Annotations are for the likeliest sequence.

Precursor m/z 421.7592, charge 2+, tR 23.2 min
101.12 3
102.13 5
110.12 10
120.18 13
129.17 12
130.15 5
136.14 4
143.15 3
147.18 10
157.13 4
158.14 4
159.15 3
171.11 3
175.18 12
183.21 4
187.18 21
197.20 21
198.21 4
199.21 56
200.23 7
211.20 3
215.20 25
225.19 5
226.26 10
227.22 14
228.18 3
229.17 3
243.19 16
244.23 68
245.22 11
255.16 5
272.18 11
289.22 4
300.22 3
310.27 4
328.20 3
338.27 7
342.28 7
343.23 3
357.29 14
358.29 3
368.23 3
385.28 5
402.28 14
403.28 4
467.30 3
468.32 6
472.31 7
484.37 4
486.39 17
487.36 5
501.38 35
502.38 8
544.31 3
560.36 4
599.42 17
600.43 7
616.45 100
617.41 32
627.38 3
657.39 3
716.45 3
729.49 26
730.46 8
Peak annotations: y1 +R (175.18); y2 +N (289.22); y3 +L (402.28); y4 +V (501.38); y5 +D (616.45); y6 +L (729.49); b2 +LL (227.22); b3 +D (342.28); y1-H2O (157.13); y2-NH3 (272.18); y3-NH3 (385.28); y4-NH3 (484.37); y5-NH3 (599.42); a2 (199.21); y3 M+1 (403.28); y4 M+1 (502.38); y5-NH3 M+1 (600.43); y5 M+1 (617.41); y6 M+1 (730.46)
Candidates, best first:
1) LLDVLNR [near certain, 99%]
Molecular formula: C37H67N11O11; Monoisotopic mass: 841.5022 Da; Intensity explained: 50%; Bond coverage: 6 of 6; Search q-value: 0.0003; Taxon: Nitrosopumilus maritimus

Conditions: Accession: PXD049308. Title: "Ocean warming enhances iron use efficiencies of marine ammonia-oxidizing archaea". Organism of origin: Nitrosopumilus maritimus SCM1. Conditions of this sample: strain: SCM1; material: whole cells; medium: trace metal clean medium with 1 mM ammonia. Protein digestion was performed with trypsin. What were the spectra measured on? Orbitrap Fusion. Fragments were measured at unit resolution, so match them within 0.5 m/z.